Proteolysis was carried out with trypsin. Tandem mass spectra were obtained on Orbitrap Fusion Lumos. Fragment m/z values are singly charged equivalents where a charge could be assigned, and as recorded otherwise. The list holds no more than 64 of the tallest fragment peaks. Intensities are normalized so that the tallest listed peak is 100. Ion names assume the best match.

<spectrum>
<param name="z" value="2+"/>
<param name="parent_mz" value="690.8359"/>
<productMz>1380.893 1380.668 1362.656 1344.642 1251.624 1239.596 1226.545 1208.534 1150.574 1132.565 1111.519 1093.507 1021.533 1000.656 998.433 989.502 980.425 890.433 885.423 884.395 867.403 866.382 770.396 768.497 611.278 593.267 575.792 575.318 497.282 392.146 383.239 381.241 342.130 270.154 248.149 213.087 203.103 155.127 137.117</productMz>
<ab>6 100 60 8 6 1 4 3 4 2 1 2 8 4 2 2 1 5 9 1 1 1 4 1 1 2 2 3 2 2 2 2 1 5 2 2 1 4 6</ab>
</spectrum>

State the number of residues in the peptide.
Its length is 11 residues.

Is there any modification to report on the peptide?
Yes, list a heavy SILAC label on K4, carbamidomethylation on C6 and a heavy SILAC label on K11.

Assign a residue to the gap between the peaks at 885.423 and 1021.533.
The gap is 136.110, which matches lysine (K) with a heavy SILAC label, residue mass 136.109.

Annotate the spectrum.
y1 +K(+8.01) = 155.127, y2 +D = 270.154, y3 +L = 383.239, y4 +N = 497.282, y6 +C(+57.02)L = 770.396, y7 +D = 885.423, y8 +K(+8.01) = 1021.533, y9 +E = 1150.574, y9++ = 575.792, y10 +T = 1251.624, b5 = 611.278, b7 +C(+57.02)L = 884.395, b8 +N = 998.433, b9 +L = 1111.519, b10 +D = 1226.545, y1-H2O = 137.117, y9-H2O = 1132.565, b2-H2O = 213.087, b3-H2O = 342.130, b5-H2O = 593.267, b7-H2O = 866.382, b8-H2O = 980.425, b9-H2O = 1093.507, b10-H2O = 1208.534, a2 = 203.103, precursor = 1380.668

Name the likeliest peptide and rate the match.
1. ETEK(+8.01)DC(+57.02)LNLDK(+8.01) [99%]

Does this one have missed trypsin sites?
None were missed.

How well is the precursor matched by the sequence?
The calculated m/z is 690.8359, so the error is -0.1 ppm.

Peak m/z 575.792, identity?
At m/z 575.792: y9++, corresponding to the last 9 residues (EKDCLNLDK), charge 2+.